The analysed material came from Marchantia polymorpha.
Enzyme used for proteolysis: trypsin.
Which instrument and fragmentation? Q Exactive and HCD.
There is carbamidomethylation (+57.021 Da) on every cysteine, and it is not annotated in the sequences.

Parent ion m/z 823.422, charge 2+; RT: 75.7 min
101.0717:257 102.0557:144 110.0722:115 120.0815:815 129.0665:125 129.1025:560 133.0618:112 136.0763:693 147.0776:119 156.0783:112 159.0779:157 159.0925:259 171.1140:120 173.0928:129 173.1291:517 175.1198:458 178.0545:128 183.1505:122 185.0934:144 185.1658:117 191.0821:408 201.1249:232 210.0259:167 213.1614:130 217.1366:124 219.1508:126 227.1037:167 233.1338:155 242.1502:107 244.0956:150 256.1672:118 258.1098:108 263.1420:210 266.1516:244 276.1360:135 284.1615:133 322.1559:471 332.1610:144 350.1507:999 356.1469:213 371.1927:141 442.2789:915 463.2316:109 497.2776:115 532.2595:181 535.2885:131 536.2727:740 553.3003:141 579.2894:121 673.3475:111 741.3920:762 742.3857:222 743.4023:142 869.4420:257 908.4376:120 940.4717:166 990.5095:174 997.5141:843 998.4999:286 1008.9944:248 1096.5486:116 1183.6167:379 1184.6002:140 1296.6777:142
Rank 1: YWLSVGAQPSDPVAR
Reliability: very high, 99%
Close rivals: none
Modified residues: none
Chemical formula: C75H112N20O22
Monoisotopic mass: 1644.8260 Da
Bond coverage: 8 of 14
Order not shown by the fragments: Y1-W2, S4-V5, P9-D11, P12-A14
Assignments: b_2 at 350.1507, y_4 at 442.2789, y_10 at 997.5141, y_7 at 741.3920, immonium Y at 136.0763, int LS-28 at 173.1291, a_2 at 322.1559, y_1 at 175.1198, y_12 at 1183.6167, immonium W at 159.0925, immonium Q at 101.0717, y_8 at 869.4420, int LS at 201.1249, b_4-18 at 532.2595, y_9 at 940.4717, int PS at 185.0934, y_13 at 1296.6777, y_7^2 at 371.1927, int GA at 129.0665, int VA at 171.1140, b_3 at 463.2316